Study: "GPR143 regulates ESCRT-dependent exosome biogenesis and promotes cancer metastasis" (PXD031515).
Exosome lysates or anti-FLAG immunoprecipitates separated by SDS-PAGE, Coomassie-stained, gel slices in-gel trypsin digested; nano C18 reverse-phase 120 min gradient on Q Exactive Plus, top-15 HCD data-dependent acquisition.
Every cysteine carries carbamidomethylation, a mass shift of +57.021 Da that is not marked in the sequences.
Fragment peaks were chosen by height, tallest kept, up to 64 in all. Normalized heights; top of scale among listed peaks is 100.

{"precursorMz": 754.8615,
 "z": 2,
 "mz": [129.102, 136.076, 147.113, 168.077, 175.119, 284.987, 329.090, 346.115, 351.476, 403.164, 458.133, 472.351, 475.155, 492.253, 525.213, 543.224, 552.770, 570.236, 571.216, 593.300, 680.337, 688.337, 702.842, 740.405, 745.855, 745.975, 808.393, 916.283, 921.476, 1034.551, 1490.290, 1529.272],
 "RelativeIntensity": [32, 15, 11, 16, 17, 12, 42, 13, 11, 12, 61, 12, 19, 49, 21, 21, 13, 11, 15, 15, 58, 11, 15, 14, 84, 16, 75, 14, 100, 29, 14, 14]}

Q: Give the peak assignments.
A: y1+ +R = 175.12, y4+ +PYG = 492.25, y5+ +T = 593.30, y6+ +S = 680.34, y7+ +Q = 808.39, y8+ +I = 921.48, y9+ +I = 1034.55, b3+ +QGC = 346.12, b4+ +E = 475.16, b2-H2O+ = 168.08, b3-NH3+ = 329.09, b4-NH3+ = 458.13, b5-H2O+ = 570.24, b5-NH3+ = 571.22, precursor-H2O++ = 745.86, internal-CEI = 403.16, imm(Y) = 136.08

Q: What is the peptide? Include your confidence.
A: QGCEIIQSTPYGR
Certainty: confident, 99%